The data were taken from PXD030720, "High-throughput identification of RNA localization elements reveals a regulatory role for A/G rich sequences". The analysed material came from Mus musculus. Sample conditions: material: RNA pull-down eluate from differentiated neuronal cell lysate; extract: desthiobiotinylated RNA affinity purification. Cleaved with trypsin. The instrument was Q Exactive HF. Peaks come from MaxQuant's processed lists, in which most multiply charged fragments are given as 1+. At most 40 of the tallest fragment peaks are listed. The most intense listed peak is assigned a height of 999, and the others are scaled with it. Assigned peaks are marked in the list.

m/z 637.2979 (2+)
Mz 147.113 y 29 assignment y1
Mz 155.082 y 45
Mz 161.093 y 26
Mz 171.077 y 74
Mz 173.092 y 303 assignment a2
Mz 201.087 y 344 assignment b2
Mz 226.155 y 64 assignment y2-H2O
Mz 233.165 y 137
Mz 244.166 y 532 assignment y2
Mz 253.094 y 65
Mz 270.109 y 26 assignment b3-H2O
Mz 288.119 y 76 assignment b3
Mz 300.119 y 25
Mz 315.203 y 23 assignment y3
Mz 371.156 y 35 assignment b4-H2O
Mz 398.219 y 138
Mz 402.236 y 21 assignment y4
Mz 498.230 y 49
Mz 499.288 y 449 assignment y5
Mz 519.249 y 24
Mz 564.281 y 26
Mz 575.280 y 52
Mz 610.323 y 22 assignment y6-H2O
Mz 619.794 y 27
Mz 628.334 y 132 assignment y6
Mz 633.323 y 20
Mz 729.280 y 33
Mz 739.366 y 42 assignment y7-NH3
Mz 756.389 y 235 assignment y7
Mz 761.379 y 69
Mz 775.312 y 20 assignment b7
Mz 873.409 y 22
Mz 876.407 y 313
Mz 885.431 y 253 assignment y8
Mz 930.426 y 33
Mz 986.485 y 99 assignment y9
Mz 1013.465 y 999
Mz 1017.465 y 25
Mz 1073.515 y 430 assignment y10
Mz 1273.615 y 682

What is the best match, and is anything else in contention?
AESTEQEPSAPK
Probability: 99%
Alternative assignments: none

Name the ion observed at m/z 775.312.
That peak, m/z 775.312, is b7: the first 7 residues (AESTEQE), charge 1+.